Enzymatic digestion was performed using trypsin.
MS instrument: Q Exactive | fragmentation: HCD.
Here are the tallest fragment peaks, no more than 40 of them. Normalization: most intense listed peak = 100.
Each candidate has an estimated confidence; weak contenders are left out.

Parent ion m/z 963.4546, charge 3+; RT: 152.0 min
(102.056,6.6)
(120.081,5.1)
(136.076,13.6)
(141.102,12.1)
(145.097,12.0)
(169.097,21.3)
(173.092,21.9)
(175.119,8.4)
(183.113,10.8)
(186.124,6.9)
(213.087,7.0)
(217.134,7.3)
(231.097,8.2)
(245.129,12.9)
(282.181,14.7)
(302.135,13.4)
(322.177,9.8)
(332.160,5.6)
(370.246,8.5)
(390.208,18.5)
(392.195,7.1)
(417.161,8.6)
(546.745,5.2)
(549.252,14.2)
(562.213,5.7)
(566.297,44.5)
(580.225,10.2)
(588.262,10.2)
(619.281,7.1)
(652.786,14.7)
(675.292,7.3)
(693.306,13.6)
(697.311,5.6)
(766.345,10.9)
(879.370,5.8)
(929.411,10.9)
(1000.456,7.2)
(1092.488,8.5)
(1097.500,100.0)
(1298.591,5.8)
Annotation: 175.119 = y1+ +R, 390.208 = y3+ +SQ, 619.281 = y5+ +ND, 766.345 = y6+ +F, 929.411 = y7+ +Y, 1000.456 = y8+ +A, 1097.500 = y9+ +P, 549.252 = y9++, 173.092 = b2+ +TA, 302.135 = b3+ +E, 417.161 = b4+ +D, 580.225 = b5+ +Y, 693.306 = b6+ +L, 879.370 = b8+ +GE, 1092.488 = b10+ +NV, 562.213 = b5-H2O+, 675.292 = b6-H2O+, 145.097 = a2+, 141.102 = int(PA-CO), 169.097 = int(PA), 213.087 = int(TE-H2O), 231.097 = int(TE), 332.160 = int(PAY), 102.056 = imm. E, 120.081 = imm. F, 136.076 = imm. Y
Candidate: TAEDYLGENVTEAVVTVPAYFNDSQR
Posterior probability: 99%
Also possible: -
Mods: none
Theoretical neutral mass: 2887.3512 Da
Backbone bonds with an ion: 14 of 25
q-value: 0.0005